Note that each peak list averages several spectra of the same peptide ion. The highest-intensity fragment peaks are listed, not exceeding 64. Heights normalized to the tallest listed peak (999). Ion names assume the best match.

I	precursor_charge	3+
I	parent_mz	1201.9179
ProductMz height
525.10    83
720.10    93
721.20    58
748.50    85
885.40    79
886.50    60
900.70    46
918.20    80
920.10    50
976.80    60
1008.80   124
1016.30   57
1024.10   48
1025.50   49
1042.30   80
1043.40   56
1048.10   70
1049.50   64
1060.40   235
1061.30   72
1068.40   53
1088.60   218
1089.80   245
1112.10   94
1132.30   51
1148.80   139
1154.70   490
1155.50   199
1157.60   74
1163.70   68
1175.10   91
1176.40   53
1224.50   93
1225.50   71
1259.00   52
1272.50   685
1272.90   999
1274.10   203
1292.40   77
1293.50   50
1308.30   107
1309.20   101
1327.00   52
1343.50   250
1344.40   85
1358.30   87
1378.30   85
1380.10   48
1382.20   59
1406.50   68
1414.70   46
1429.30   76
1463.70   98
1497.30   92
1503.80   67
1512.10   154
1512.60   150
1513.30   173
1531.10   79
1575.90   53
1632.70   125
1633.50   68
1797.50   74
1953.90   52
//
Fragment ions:
525.10 → b6+ or y8++
748.50 → y6+
885.40 → y7+
920.10 → y26+++
1060.40 → b13+
1061.30 → b13+ isotope
1088.60 → y32+++
1154.70 → y34+++
1157.60 → b14+
1163.70 → y9+
1224.50 → y22++
1272.90 → y23++
1292.40 → y10+
1293.50 → y10+ isotope
1308.30 → y24++
1343.50 → y25++
1414.70 → y27++
1463.70 → y28++
1512.10 → y29++
1512.60 → b32++
1632.70 → y32++
Interpretation: AAPTPSGPPAAAAPPGAPGDELYAALEDYHPAELYR 99%
Calculated monoisotopic mass: 3602.7318 Da | Matched intensity: 46% | Backbone bonds with an ion: 15 of 35 | From protein: General receptor for phosphoinositides 1-associated scaffold protein (Tamalin, Q8R4T5) | Residues: 33-68 | Species: Rattus norvegicus

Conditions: The biological material was derived from Rattus norvegicus. Note that fragmentation was by CID. MS2 resolution: low (0.5 m/z tolerance).